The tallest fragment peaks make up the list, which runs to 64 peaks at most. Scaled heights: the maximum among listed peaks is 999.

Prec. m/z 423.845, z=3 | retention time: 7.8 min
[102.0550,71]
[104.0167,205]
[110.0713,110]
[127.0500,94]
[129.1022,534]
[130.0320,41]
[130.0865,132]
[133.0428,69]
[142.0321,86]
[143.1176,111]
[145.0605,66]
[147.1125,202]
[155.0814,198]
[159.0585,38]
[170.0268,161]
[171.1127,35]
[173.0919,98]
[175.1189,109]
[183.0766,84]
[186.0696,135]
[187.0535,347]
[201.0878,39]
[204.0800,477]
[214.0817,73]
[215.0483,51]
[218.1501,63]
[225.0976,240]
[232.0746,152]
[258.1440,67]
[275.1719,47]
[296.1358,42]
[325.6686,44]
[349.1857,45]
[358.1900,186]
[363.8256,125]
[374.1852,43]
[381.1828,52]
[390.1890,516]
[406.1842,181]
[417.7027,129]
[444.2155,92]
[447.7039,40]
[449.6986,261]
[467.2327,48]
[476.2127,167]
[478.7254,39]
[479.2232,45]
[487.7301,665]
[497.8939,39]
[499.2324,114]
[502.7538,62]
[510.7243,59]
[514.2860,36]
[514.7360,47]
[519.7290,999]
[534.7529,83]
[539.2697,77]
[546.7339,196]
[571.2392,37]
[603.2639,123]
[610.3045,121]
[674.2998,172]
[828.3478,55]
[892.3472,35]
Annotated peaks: 102.0550 is imm E, 129.1022 is y1-H2O, 130.0865 is y1-NH3, 147.1125 is y1, 204.0800 is a2, 218.1501 is y2, 232.0746 is b2, 325.6686 is y5++, 358.1900 is y6-CH4SO++, 381.1828 is y6-H2O++, 390.1890 is y6++, 444.2155 is y8-CH4SO++, 447.7039 is y7++, 476.2127 is y8++, 487.7301 is y9-CH4SO++, 510.7243 is y9-H2O++, 519.7290 is y9++
Plausible peptides:
  GC(pam)SGDEREM(ox)AK | 0.99
PTMs: propionamide on C2 and oxidation on M9 | Bonds covered: 7 of 10 | Protein's organism: Bos taurus | Observed mass: 1268.513 Da

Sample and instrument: Sample from Bos taurus. Conditions of this sample: strain: German Holstein; material: kidney cortex and medulla; medium: total mixed ration, 15% crude protein. The proteins underwent trypsin digestion. Data were collected on Q Exactive HF.